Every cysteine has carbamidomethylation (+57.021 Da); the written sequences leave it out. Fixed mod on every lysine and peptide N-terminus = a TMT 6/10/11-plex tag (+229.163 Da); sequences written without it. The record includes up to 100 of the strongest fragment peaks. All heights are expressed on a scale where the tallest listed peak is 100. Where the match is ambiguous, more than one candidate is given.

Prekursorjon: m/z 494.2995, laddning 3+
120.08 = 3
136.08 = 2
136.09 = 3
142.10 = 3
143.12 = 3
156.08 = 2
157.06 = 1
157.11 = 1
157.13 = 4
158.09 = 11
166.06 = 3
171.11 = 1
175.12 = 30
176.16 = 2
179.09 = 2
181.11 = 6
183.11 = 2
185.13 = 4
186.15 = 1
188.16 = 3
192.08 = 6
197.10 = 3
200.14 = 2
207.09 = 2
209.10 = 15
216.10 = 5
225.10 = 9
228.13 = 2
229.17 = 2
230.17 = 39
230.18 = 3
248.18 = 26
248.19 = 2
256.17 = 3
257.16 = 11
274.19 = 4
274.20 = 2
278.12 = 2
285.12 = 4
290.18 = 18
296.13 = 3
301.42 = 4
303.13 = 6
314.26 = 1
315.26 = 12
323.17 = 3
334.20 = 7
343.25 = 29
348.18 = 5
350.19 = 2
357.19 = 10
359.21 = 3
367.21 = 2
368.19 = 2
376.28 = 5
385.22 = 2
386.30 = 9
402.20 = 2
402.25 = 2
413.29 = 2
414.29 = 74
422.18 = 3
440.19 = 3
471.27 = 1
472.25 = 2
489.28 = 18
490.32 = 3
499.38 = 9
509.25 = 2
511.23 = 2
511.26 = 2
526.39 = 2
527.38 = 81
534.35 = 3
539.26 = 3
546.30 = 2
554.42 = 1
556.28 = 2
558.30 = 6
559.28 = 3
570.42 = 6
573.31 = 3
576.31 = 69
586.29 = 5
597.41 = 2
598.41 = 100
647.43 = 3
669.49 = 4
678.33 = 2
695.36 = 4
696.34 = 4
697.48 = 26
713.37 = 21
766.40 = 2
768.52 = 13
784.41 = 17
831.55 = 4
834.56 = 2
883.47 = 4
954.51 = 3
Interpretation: LAIAVAHSSQVR (almost certain, 99%)
Mods: only the fixed ones; Error: +2.8 ppm; Explained intensity: 82%; Bonds covered: 11 of 11; Protein: Leucine-rich repeat-containing protein 73 (Lrrc73, B2RWC4); Location: 165-176; Organism: Mus musculus; Order taken from the database: none
Peak assignments:
  143.12 internal-AV-CO
  157.11 y1-H2O
  157.13 internal-AI-CO
  158.09 y1-NH3
  171.11 internal-AV
  175.12 y1
  181.11 internal-AH-CO
  185.13 internal-AI
  197.10 internal-HS-CO
  200.14 internal-QV-CO
  207.09 internal-HS-H2O
  209.10 internal-AH
  216.10 internal-SQ
  225.10 internal-HS
  228.13 internal-QV
  230.17 cleaved tag
  256.17 internal-AIA
  257.16 y2-NH3
  274.19 y2
  278.12 internal-AHS-H2O
  285.12 internal-SSQ-H2O
  296.13 internal-AHS
  303.13 internal-SSQ
  315.26 a1
  343.25 b1
  348.18 y6-H2O++
  357.19 y6++
  385.22 y3-NH3
  386.30 a2
  402.20 internal-SSQV
  402.25 y3
  414.29 b2
  440.19 internal-HSSQ
  471.27 y4-H2O
  472.25 y4-NH3
  489.28 y4
  499.38 a3
  527.38 b3
  558.30 y5-H2O
  559.28 y5-NH3
  570.42 a4
  576.31 y5
  598.41 b4
  669.49 a5
  695.36 y6-H2O
  696.34 y6-NH3
  697.48 b5
  713.37 y6
  766.40 y7-H2O
  768.52 b6
  784.41 y7
  883.47 y8
  954.51 y9

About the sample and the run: Species: Mus musculus. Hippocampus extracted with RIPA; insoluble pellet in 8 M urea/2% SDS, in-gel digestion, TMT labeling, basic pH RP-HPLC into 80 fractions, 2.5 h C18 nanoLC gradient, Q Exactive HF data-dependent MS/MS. The sample: run type: fraction series; material: hippocampus; time: 12 months of age; extract: RIPA-insoluble fraction (8 M urea, 2% SDS); tmt mix: wild type and N40K transgenic; fraction: 32. Digestion was done with trypsin. Note that the data were acquired on Q Exactive HF with HCD fragmentation.